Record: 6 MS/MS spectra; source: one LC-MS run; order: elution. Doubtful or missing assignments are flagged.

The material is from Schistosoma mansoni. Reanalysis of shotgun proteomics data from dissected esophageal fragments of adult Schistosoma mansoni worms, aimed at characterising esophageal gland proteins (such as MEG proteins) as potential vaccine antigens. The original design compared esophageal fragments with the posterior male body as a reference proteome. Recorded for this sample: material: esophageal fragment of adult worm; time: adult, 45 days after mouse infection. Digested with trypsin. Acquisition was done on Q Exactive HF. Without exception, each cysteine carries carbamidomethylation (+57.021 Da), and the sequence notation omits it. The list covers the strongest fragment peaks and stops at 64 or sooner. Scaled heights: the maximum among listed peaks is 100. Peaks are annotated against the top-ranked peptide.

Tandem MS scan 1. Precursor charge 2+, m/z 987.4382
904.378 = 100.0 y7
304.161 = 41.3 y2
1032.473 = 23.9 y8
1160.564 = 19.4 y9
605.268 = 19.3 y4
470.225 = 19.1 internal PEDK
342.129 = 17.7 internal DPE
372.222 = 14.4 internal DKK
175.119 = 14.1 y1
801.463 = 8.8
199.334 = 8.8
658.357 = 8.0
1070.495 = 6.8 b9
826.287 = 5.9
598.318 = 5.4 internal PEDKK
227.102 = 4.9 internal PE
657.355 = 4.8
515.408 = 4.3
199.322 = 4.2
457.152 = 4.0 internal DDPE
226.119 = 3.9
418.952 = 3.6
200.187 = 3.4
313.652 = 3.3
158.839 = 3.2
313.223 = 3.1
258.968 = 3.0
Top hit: EIDDPEDKKPSDWDER, probability 90%
Share of listed intensity explained: 81%
Bonds covered: 6 of 15
Observed mass: 1972.862 Da
Stretches of unproven order: E1-D7, P10-D12, W13-D14

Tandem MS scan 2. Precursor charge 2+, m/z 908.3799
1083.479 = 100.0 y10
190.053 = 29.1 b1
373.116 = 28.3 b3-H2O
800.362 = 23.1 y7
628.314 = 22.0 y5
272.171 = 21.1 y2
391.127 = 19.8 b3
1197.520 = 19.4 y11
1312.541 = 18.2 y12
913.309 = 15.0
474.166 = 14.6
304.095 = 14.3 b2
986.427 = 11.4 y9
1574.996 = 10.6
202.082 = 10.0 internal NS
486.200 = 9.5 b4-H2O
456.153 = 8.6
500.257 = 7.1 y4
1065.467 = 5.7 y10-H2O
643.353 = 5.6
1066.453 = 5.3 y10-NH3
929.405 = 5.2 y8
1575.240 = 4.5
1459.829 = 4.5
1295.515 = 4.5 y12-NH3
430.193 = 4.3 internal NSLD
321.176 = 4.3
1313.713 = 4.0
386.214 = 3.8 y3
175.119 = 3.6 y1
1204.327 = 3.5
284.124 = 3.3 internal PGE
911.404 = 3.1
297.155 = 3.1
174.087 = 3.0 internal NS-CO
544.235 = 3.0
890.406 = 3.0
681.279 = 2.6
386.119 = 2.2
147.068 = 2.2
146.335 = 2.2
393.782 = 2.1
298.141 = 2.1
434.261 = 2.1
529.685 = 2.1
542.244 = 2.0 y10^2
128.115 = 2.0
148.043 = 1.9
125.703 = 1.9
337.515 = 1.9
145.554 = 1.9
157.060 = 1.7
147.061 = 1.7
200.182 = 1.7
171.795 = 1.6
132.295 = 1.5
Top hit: [+42.0106]-M[+15.9949]NSLDNPGEGDQNNPR, probability 99%
Share of listed intensity explained: 75%
Bonds covered: 14 of 15
Observed mass: 1814.745 Da
Stretches of unproven order: G10-D11

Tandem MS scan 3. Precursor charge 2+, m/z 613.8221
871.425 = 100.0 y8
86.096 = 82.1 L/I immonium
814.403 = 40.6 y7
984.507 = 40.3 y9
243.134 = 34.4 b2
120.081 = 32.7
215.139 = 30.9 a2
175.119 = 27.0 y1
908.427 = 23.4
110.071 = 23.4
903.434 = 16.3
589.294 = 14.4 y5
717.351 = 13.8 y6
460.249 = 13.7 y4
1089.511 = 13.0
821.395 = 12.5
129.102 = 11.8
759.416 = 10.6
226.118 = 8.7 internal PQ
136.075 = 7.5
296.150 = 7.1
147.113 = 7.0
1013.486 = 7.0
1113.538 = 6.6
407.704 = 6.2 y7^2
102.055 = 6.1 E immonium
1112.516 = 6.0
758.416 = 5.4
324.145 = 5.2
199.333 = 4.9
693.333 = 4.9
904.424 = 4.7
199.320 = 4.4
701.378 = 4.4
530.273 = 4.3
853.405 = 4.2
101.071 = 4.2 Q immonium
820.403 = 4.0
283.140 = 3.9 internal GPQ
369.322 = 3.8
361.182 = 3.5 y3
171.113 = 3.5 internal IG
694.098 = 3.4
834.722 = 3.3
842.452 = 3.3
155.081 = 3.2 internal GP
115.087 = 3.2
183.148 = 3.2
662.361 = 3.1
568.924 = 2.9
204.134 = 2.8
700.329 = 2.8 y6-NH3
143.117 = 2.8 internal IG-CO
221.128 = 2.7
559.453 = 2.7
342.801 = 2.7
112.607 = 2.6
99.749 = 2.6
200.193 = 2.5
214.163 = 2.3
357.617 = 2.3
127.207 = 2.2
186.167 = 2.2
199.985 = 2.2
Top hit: LEIGPQEVADR, probability 99%
Share of listed intensity explained: 61%
Bonds covered: 8 of 10
Observed mass: 1225.630 Da
Stretches of unproven order: L1-E2, A9-D10

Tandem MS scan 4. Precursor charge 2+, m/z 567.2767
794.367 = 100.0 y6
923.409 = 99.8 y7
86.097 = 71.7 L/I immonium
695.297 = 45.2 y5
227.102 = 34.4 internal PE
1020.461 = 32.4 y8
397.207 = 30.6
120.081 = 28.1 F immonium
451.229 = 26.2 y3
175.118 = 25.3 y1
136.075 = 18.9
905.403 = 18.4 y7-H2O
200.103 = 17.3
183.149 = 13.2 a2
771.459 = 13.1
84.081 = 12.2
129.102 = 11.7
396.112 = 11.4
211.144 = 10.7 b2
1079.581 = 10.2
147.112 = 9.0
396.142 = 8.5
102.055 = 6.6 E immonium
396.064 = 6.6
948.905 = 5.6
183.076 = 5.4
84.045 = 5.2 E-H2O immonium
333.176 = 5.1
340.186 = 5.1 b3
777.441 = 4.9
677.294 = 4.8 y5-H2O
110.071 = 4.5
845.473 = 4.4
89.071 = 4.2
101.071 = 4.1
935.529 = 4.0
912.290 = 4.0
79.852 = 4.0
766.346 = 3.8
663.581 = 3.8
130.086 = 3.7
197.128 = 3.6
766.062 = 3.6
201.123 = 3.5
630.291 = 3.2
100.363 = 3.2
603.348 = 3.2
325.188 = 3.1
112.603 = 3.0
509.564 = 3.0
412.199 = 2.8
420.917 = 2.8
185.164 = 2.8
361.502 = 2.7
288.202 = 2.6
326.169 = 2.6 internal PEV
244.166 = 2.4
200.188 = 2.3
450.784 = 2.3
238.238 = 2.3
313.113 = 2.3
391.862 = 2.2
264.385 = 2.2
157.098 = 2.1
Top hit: LPEVEDFER, probability 99%
Share of listed intensity explained: 66%
Bonds covered: 6 of 8
Observed mass: 1132.539 Da
Stretches of unproven order: E5-D6, F7-E8

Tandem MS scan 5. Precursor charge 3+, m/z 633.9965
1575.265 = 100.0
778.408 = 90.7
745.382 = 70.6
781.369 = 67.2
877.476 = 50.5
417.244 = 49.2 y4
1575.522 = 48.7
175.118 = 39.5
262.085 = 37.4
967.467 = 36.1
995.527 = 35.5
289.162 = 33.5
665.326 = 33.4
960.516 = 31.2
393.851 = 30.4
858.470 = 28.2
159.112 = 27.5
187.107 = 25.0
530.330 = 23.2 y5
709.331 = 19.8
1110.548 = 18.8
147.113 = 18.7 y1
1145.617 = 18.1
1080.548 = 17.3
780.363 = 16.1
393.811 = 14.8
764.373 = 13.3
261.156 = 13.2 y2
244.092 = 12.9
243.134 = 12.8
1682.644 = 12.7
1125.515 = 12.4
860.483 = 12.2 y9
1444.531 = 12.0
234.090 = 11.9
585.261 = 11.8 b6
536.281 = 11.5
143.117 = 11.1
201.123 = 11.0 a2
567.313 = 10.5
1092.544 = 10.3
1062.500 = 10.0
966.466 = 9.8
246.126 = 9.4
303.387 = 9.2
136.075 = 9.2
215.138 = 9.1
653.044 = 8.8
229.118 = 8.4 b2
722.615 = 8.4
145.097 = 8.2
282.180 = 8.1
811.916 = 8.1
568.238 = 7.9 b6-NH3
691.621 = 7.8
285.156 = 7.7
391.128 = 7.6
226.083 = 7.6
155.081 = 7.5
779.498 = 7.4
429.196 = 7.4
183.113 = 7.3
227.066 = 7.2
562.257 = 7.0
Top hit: IDANGNIVDQGSSVLGVNK, probability 90%
Share of listed intensity explained: 12%
Bonds covered: 7 of 18
Observed mass: 1898.968 Da
Stretches of unproven order: I1-D2, A3-N6, I7-Q10, G11-V14, G16-V17

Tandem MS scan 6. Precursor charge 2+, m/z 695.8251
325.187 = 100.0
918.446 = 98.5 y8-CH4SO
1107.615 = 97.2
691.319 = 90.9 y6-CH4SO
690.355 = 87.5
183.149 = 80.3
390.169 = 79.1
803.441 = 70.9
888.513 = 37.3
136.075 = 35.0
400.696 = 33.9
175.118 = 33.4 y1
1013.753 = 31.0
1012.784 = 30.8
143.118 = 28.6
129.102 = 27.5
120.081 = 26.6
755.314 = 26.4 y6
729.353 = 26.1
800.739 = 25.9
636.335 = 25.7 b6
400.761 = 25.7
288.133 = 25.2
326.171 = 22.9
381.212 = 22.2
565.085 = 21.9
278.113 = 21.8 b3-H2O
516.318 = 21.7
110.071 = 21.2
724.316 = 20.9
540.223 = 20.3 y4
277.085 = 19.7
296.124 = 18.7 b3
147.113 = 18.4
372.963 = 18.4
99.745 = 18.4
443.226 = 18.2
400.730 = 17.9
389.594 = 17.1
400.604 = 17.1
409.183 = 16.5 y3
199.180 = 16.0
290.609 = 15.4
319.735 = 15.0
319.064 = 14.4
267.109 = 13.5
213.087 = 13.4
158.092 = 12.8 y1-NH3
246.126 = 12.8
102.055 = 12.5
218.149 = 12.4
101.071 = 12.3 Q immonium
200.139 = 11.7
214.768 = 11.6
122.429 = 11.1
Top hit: [-17.0265]-QSPINLNTMSM[+15.9949]R, probability 75% / [-17.0265]-QSPINLNTM[+15.9949]SMR, probability 10%
Observed mass: 1389.636 Da
Likely interfering peptide: HELPVNLVGASAAPAYNYAK [z=3] - y1 (147.113), y2 (218.149), b2 (267.109), y3 (381.212), b6 (690.355), y6 (729.353), b7 (803.441)